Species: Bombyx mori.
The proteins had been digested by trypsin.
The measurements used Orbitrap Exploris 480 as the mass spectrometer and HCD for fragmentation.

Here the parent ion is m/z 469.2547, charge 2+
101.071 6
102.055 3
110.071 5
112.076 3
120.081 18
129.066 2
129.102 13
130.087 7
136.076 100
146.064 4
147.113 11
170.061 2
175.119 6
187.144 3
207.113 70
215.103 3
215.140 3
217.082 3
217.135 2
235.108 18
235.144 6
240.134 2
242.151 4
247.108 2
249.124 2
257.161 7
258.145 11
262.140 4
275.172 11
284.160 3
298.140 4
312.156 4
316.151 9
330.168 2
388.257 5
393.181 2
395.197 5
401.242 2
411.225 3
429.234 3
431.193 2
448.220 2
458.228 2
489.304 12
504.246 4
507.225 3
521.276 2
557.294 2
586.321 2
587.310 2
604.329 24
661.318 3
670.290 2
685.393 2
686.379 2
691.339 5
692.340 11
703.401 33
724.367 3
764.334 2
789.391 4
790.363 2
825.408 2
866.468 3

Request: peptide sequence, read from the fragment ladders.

The precursor ion at m/z 469.2547 carries charge 2+, so its neutral mass is 936.495 Da.

From a start of water plus a proton (19.018), the y ions read from the C-terminal end:
y1 147.113: +128.095 = K
y2 275.172: +128.059 = Q
y3 388.257: +113.085 = L/I
y4 489.304: +101.047 = T
y5 604.329: +115.025 = D
y6 703.401: +99.072 = V
y7 866.468: +163.067 = Y
Gap between the last y ion and the whole peptide (MH+): 71.03 = A

The sequence assigned to this spectrum is AYVDTLQK, and its computed mass is 936.492 Da. Caveat: nothing in these steps tells L from I.

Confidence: almost certain
What each peak is: 147.113 is y1; 275.172 is y2; 388.257 is y3; 489.304 is y4; 604.329 is y5; 703.401 is y6; 866.468 is y7; 235.108 is b2; 129.102 is y1-H2O; 130.087 is y1-NH3; 257.161 is y2-H2O; 258.145 is y2-NH3; 586.321 is y5-H2O; 587.310 is y5-NH3; 685.393 is y6-H2O; 686.379 is y6-NH3; 431.193 is b4-H2O; 207.113 is a2; 187.144 is internal-TL-CO; 215.103 is internal-VD; 215.140 is internal-TL; 217.082 is internal-DT; 242.151 is internal-LQ; 298.140 is internal-VDT-H2O; 312.156 is internal-DTL-H2O; 316.151 is internal-VDT; 330.168 is internal-DTL; 429.234 is internal-VDTL; 458.228 is internal-DTLQ; 101.071 is immonium Q; 136.076 is immonium Y